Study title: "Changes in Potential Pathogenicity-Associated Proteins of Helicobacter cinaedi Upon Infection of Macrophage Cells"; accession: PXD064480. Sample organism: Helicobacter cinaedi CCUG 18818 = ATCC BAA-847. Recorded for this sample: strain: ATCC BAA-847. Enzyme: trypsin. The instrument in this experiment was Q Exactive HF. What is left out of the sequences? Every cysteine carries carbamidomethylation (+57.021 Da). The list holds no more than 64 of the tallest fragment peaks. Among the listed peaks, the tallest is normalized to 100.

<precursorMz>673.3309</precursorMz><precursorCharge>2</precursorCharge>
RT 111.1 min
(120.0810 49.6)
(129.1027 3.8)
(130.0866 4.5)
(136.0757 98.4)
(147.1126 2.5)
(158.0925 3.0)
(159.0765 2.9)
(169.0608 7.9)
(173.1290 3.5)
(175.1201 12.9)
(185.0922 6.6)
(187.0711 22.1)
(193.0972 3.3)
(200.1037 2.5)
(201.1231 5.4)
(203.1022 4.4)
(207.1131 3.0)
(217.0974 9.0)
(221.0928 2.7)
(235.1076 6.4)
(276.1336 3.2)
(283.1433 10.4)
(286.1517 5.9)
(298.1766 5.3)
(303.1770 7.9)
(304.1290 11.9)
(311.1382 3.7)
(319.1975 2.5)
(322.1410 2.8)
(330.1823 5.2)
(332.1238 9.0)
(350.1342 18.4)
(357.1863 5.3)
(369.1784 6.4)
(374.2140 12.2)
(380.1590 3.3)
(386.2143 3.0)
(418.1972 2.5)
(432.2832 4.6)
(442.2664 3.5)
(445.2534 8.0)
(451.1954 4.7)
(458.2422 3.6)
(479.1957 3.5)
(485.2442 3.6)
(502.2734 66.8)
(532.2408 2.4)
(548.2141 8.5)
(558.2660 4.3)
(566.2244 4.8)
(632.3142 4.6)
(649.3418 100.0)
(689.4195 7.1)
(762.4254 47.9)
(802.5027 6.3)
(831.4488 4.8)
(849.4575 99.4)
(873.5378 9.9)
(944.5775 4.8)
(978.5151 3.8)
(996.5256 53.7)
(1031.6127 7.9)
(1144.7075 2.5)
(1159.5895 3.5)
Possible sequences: {"EGYFSLFGAAGAR": 0.99}
Modifications: none | Chemical formula: C62H88N16O18 | Monoisotopic mass: 1344.6463 Da | Precursor mass error: +0.7 ppm | Order not fixed by the main ion series: E1-G2, G11-A12
Peak annotations:
(120.0810 49.6) <F immonium>
(129.1027 3.8) <none>
(130.0866 4.5) <none>
(136.0757 98.4) <Y immonium>
(147.1126 2.5) <none>
(158.0925 3.0) <y1-NH3>
(159.0765 2.9) <a2>
(169.0608 7.9) <b2-H2O>
(173.1290 3.5) <internal SL-CO>
(175.1201 12.9) <y1>
(185.0922 6.6) <none>
(187.0711 22.1) <b2>
(193.0972 3.3) <internal GY-CO>
(200.1037 2.5) <internal GAA>
(201.1231 5.4) <internal SL>
(203.1022 4.4) <none>
(207.1131 3.0) <internal FS-CO>
(217.0974 9.0) <internal FS-H2O>
(221.0928 2.7) <internal GY>
(235.1076 6.4) <internal FS>
(276.1336 3.2) <internal FGA>
(283.1433 10.4) <internal YF-CO>
(286.1517 5.9) <y3-NH3>
(298.1766 5.3) <none>
(303.1770 7.9) <y3>
(304.1290 11.9) <none>
(311.1382 3.7) <internal YF>
(319.1975 2.5) <none>
(322.1410 2.8) <a3>
(330.1823 5.2) <none>
(332.1238 9.0) <b3-H2O>
(350.1342 18.4) <b3>
(357.1863 5.3) <y4-NH3>
(369.1784 6.4) <none>
(374.2140 12.2) <y4>
(380.1590 3.3) <none>
(386.2143 3.0) <none>
(418.1972 2.5) <none>
(432.2832 4.6) <none>
(442.2664 3.5) <none>
(445.2534 8.0) <y5>
(451.1954 4.7) <none>
(458.2422 3.6) <none>
(479.1957 3.5) <b4-H2O>
(485.2442 3.6) <y6-NH3>
(502.2734 66.8) <y6>
(532.2408 2.4) <none>
(548.2141 8.5) <none>
(558.2660 4.3) <none>
(566.2244 4.8) <b5-H2O>
(632.3142 4.6) <y7-NH3>
(649.3418 100.0) <y7>
(689.4195 7.1) <none>
(762.4254 47.9) <y8>
(802.5027 6.3) <none>
(831.4488 4.8) <y9-H2O>
(849.4575 99.4) <y9>
(873.5378 9.9) <none>
(944.5775 4.8) <none>
(978.5151 3.8) <y10-H2O>
(996.5256 53.7) <y10>
(1031.6127 7.9) <none>
(1144.7075 2.5) <none>
(1159.5895 3.5) <y11>